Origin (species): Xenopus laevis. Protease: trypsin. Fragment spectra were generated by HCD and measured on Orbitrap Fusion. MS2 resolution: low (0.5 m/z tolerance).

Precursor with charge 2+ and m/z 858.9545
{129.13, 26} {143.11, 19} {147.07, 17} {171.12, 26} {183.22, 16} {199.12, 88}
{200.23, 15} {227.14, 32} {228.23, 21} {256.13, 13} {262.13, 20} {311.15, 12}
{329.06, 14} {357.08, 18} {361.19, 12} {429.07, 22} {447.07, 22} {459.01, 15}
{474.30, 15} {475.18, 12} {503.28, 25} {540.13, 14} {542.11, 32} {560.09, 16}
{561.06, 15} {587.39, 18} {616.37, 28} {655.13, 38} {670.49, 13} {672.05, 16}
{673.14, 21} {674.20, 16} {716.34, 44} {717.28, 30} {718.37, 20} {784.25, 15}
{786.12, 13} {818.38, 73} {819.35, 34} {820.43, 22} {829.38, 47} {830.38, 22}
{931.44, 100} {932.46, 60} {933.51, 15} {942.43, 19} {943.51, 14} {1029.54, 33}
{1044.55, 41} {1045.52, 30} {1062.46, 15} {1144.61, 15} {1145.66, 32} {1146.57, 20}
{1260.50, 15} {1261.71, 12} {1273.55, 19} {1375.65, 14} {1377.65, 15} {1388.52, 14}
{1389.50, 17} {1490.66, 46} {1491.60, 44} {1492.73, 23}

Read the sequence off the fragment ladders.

Precursor neutral mass is 1715.894 Da (m/z 858.9545, charge state 2+).

The y ions, taken from the C-terminus, build up from water plus a proton (19.018):
y2 262.13: +243.11 = a gap that could be D + K/Q, or E + N, or G + W, or R + S
y3 361.19: +99.06 = V
y4 474.30: +113.11 = L/I
y5 587.39: +113.09 = L/I
y6 716.34: +128.95 = E
y7 829.38: +113.04 = L/I
y8 942.43: +113.05 = L/I
y9 1029.54: +87.11 = S
y10 1144.61: +115.07 = D
y11 1273.55: +128.94 = E
y12 1388.52: +114.97 = D
Last y ion to MH+: 328.38 = a gap, left open

Series: b; read from: N-terminus; start: a proton (1.007):
b2 171.12: +170.11 = a gap that could be A + V, or G + L/I
b4 329.06: +157.94 = a gap that could be A + S, or G + T

Together the steps give [gap 170.11][gap 157.94]DEDSLLELLV[gap 243.11], with each open stretch written as its mass. L stands for leucine or isoleucine, which have the same mass.

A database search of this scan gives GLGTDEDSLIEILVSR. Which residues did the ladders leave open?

170.11 = GL (calculated 170.106)
157.94 = GT (calculated 158.069)
243.11 = SR (calculated 243.133)
The peptide's calculated mass is 1715.894 Da.

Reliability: near certain
Peak identities:
* 143.11 = a2
* 171.12 = b2
* 262.13 = y2
* 311.15 = b4-H2O
* 329.06 = b4
* 361.19 = y3
* 474.30 = y4
* 587.39 = y5
* 716.34 = y6
* 829.38 = y7
* 830.38 = y7 13C
* 942.43 = y8
* 943.51 = y8 13C
* 1029.54 = y9
* 1144.61 = y10
* 1273.55 = y11
* 1388.52 = y12